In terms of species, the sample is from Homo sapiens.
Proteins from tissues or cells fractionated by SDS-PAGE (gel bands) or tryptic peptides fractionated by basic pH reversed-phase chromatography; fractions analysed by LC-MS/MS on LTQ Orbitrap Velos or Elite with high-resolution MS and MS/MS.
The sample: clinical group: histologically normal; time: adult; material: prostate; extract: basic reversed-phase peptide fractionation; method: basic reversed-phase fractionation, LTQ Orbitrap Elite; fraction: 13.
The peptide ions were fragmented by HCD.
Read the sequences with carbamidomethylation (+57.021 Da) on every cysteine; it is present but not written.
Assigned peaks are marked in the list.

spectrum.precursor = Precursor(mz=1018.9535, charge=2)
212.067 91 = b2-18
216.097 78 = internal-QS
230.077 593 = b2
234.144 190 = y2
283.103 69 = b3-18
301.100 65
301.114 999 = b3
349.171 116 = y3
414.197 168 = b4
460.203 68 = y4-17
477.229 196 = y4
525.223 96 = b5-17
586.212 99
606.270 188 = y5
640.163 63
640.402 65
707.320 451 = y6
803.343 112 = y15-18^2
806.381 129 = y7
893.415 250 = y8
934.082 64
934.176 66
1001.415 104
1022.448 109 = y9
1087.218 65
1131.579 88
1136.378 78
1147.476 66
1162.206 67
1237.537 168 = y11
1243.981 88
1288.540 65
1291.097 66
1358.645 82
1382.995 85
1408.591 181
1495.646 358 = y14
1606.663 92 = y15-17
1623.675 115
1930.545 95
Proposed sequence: DNALQSGNSQESVTEQDSK
Confidence: almost certain
Formula: C79H129N25O38; Theoretical neutral mass: 2035.8930 Da; Precursor error: -0.3 ppm; Share of listed intensity explained: 73%; Bonds covered: 13 of 18; Order not fixed by the main ion series: D1-N2, S6-N8, S9-Q10, S18-K19